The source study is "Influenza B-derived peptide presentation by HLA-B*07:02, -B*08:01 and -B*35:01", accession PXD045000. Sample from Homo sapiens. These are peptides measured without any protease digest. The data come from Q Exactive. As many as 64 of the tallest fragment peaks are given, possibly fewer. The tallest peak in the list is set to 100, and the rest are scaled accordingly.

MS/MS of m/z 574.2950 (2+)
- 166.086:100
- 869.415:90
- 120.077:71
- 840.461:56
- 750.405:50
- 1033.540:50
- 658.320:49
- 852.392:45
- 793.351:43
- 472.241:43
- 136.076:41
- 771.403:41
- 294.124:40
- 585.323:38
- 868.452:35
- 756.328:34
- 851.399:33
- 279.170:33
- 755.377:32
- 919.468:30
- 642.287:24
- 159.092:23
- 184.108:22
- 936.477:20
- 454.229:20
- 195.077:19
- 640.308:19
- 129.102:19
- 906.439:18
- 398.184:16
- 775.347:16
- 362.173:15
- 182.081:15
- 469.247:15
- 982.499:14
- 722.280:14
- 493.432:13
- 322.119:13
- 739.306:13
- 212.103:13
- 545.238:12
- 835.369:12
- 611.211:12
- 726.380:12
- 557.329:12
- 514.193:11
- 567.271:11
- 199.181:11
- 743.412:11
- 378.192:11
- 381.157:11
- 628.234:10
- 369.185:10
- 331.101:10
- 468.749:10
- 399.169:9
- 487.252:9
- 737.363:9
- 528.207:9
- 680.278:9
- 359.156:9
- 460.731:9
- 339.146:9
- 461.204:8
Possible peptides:
1) NPWDDKLIF, probability 99%
Mods: none
Precursor error: +3.9 ppm
Bonds covered: 7 of 8
Observed mass: 1146.575 Da
Order taken from the database: none
Fragment matches: [(159.092, "imm(W)"), (166.086, "y1"), (184.108, "a2"), (195.077, "b2-NH3"), (212.103, "b2"), (279.170, "y2"), (359.156, "internal-DDK"), (381.157, "b3-NH3"), (398.184, "b3"), (399.169, "internal-PWD"), (468.749, "y7++"), (472.241, "internal-DDKL"), (514.193, "internal-PWDD"), (545.238, "internal-WDDK"), (611.211, "b5-NH3"), (628.234, "b5"), (642.287, "internal-PWDDK"), (739.306, "b6-NH3"), (750.405, "y6"), (755.377, "internal-PWDDKL"), (756.328, "b6"), (851.399, "b7-H2O"), (852.392, "b7-NH3"), (869.415, "b7"), (919.468, "y7-NH3"), (936.477, "y7"), (982.499, "b8"), (1033.540, "y8")]